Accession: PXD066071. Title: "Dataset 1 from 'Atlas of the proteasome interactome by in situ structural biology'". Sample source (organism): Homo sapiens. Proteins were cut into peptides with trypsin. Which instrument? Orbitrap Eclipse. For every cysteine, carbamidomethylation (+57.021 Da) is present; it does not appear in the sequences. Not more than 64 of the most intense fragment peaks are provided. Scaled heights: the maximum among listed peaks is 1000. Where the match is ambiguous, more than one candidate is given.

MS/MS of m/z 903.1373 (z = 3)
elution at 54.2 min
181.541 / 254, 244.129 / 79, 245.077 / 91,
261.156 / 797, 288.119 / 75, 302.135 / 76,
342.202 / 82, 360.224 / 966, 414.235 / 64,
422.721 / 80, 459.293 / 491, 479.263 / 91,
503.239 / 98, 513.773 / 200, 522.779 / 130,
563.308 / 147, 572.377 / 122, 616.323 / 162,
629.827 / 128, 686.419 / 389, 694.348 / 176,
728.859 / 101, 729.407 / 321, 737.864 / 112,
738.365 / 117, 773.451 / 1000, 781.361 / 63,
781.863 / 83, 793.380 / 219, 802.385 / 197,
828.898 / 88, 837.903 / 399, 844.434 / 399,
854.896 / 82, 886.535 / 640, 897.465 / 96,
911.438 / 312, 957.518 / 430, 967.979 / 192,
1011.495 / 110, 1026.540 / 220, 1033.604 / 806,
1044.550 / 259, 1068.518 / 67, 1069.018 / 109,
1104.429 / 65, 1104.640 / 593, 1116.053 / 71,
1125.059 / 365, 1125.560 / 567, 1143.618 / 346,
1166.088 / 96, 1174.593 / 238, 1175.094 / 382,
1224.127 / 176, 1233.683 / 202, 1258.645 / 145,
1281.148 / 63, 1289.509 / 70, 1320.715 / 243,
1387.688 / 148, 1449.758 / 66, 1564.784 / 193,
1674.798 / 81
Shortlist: {"RM[Oxidation]AQLLDLSVDESEAFLSNLVVNK": "very high, 99%"}
Calculated mass: 2706.3898 Da; Precursor error: +0.1 ppm; Backbone bonds with an ion: 20 of 23; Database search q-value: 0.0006; Organism: Homo sapiens; Neutral mass: 2706.390 Da
Fragment matches:
181.541 / 254 unassigned, 244.129 / 79 y2-NH3, 245.077 / 91 internal DE,
261.156 / 797 y2, 288.119 / 75 internal SEA, 302.135 / 76 internal SVD,
342.202 / 82 internal LLD, 360.224 / 966 y3, 414.235 / 64 internal SNLV,
422.721 / 80 b7++, 459.293 / 491 y4, 479.263 / 91 b8++,
503.239 / 98 b4, 513.773 / 200 b9-H2O++, 522.779 / 130 b9++,
563.308 / 147 b10-H2O++, 572.377 / 122 y5, 616.323 / 162 b5,
629.827 / 128 b11++, 686.419 / 389 y6, 694.348 / 176 b12++,
728.859 / 101 b13-H2O++, 729.407 / 321 b6, 737.864 / 112 b13++,
738.365 / 117 b13++ 13C, 773.451 / 1000 y7, 781.361 / 63 unassigned,
781.863 / 83 unassigned, 793.380 / 219 b14-H2O++, 802.385 / 197 b14++,
828.898 / 88 b15-H2O++, 837.903 / 399 b15++, 844.434 / 399 b7,
854.896 / 82 unassigned, 886.535 / 640 y8, 897.465 / 96 prec-NH3+++,
911.438 / 312 b16++, 957.518 / 430 b8, 967.979 / 192 b17++,
1011.495 / 110 b18++, 1026.540 / 220 b9-H2O, 1033.604 / 806 y9,
1044.550 / 259 b9, 1068.518 / 67 b19++, 1069.018 / 109 b19++ 13C,
1104.429 / 65 unassigned, 1104.640 / 593 y10, 1116.053 / 71 b20-H2O++,
1125.059 / 365 b20++, 1125.560 / 567 b20++ 13C, 1143.618 / 346 b10,
1166.088 / 96 b21-NH3++, 1174.593 / 238 b21++, 1175.094 / 382 b21++ 13C,
1224.127 / 176 b22++, 1233.683 / 202 y11, 1258.645 / 145 b11,
1281.148 / 63 b23++, 1289.509 / 70 unassigned, 1320.715 / 243 y12,
1387.688 / 148 b12, 1449.758 / 66 y13, 1564.784 / 193 y14,
1674.798 / 81 b15